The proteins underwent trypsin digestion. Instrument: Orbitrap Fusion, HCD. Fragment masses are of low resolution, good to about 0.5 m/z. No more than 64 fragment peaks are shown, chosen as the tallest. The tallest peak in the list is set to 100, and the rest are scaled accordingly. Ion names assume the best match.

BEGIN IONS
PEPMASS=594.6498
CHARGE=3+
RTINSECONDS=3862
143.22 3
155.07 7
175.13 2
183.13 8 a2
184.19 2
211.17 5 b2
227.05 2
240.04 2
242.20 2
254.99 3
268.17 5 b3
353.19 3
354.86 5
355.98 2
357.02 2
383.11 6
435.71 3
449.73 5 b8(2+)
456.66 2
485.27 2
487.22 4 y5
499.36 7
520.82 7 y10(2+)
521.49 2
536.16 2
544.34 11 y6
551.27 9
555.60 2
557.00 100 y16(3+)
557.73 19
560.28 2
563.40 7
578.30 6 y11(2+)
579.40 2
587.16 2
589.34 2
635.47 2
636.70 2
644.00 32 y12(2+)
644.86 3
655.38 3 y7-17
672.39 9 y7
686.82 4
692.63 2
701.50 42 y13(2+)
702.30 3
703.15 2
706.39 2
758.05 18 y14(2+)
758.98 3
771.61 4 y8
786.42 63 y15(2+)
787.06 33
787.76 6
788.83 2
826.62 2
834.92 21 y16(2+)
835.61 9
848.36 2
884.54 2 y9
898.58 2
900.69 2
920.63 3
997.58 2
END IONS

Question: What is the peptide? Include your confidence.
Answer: {"LPGIDMDRLVQGGASPR": "confident"}